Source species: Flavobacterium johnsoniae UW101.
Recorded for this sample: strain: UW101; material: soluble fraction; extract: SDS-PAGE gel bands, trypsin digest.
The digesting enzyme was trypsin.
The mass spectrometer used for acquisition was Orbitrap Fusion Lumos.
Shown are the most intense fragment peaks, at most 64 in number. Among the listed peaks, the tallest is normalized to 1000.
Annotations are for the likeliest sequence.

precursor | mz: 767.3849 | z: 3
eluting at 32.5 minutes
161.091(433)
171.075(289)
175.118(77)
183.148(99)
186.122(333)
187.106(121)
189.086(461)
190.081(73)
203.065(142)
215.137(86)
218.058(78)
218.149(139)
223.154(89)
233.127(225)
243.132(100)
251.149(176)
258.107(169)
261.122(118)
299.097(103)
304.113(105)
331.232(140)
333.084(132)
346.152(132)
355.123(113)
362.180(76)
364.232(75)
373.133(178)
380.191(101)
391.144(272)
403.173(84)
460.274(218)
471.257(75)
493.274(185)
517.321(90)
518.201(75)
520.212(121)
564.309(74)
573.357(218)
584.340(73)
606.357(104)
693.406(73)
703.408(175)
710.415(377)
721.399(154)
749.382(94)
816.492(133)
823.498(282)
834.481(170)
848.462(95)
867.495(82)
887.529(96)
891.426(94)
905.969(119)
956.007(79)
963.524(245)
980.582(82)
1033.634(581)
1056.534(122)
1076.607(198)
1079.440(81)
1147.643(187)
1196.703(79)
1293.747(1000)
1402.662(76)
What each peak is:
218.149 y2 +AK
331.232 y3 +L
460.274 y4 +E
573.357 y5 +L
710.415 y6 +H
823.498 y7 +L
1033.634 y9 +PI
517.321 y9++
1196.703 y10 +Y
1293.747 y11 +P
848.462 y15++
905.969 y16++ +D
1056.534 y19++ +SDV
189.086 b2 +ST
391.144 b4 +SD
171.075 b2-H2O
258.107 b3-H2O
373.133 b4-H2O
161.091 a2
186.122 int(GK)
203.065 int(SD)
215.137 int(LE-CO)
218.058 int(GC[+57.0215])
223.154 int(LH-CO)
233.127 int(PY-CO)
243.132 int(LE)
251.149 int(LH)
261.122 int(PY)
304.113 int(TSD)
333.084 int(DGC[+57.0215])
346.152 int(C[+57.0215]GK)
362.180 int(HLE-H2O)
364.232 int(ILH)
380.191 int(HLE)
403.173 int(GC[+57.0215]GK)
471.257 int(PYPI)
493.274 int(LHLE)
584.340 int(PYPIL)
703.408 int(PILHLE)
721.399 int(PYPILH)
Best match: STSDVDGC[+57.0215]GKPYPILHLELAK
Assignment confidence: 99%
Mods: carbamidomethylation on C8; Molecular formula: C101H162N26O33S; Precursor mass error: -8.2 ppm; Bonds covered: 13 of 20; Protein match: GCN5-related N-acetyltransferase (Fjoh_4609, A5FB15); Precursor neutral mass: 2299.133 Da